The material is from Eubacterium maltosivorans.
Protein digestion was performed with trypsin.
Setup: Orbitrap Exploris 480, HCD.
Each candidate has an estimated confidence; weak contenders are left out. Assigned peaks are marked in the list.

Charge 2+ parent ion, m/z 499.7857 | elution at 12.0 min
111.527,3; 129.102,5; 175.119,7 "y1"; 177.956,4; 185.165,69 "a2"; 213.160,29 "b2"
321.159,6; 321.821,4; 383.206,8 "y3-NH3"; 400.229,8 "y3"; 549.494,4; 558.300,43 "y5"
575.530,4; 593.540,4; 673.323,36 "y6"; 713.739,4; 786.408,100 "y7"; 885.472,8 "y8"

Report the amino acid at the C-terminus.
Arginine (R)

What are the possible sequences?
IVLDGTPQR - 99%

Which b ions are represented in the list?
b2.